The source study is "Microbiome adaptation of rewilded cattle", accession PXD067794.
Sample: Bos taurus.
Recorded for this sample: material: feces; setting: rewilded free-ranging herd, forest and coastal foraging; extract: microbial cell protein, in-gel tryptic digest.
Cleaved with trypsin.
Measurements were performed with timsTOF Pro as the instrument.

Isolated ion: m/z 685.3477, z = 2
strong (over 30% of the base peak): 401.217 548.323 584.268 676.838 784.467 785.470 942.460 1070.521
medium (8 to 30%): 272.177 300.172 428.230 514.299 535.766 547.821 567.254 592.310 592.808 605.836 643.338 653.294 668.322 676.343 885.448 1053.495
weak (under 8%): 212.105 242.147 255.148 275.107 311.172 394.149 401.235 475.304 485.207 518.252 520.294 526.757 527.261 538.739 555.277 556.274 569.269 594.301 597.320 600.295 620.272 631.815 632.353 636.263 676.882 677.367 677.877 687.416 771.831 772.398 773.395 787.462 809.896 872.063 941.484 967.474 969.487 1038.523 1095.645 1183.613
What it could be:
* WLQGNQELPRE (prob. 0.99)
Modifications: none | Monoisotopic mass: 1368.6786 Da | Error: +1.6 ppm | Explained intensity: 43% | Bond coverage: 7 of 10 | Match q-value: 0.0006 | Cleavage: one end was not made by the enzyme | Order taken from the database: N5-Q6, P9-E11
Interpreted peaks: 272.177 = a2 | 300.172 = b2 | 401.217 = y3 | 428.230 = b3 | 514.299 = y4 | 526.757 = y9-H2O++ | 527.261 = y9-NH3++ | 535.766 = y9++ | 592.310 = y10++ | 643.338 = y5 | 676.343 = prec-H2O++ | 676.838 = prec-NH3++ | 885.448 = y7 | 941.484 = a8 | 942.460 = y8 | 969.487 = b8 | 1053.495 = y9-NH3 | 1070.521 = y9 | 1183.613 = y10